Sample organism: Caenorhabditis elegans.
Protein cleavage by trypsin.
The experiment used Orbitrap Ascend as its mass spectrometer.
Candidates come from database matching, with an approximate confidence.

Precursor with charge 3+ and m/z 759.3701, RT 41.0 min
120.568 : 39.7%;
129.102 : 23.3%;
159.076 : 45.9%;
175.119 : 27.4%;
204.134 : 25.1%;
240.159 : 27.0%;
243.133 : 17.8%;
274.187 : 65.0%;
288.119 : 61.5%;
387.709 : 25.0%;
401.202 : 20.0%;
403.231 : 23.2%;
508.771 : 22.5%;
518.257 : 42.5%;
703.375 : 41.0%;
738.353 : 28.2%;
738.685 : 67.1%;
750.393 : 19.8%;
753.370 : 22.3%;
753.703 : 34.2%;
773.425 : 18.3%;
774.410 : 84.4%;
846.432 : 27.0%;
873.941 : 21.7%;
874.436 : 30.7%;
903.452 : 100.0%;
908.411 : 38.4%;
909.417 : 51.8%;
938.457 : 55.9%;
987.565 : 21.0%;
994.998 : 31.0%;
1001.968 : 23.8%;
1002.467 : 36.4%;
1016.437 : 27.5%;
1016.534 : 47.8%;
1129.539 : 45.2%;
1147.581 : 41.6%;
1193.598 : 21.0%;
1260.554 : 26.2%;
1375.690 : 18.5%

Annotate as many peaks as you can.
y1 (175.119), y2 (274.187), y3 (403.231), y4 (518.257), y5 (703.375), y6 (774.410), y6^2+ (387.709), y7 (903.452), y8 (1016.534), y8^2+ (508.771), y9 (1147.581), y11 (1375.690), y14^2+ (873.941), y15^2+ (938.457), y16^2+ (994.998), b2 (159.076), b3 (288.119), b4 (401.202), b10 (1129.539), b17^2+ (1001.968), p-18^3+ (753.370), p-17^3+ (753.703), int(EL) (243.133), y14^2+ 13C (874.436), b17^2+ 13C (1002.467)

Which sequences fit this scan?
TGELEENKDIMLEAK(cam)DEVR
Conf.: 90%

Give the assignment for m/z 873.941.
mz=873.941; ion=y14^2+; description=the last 14 residues (ENKDIMLEAKDEVR), charge 2+

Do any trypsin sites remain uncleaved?
Count: 1. Location: after K8.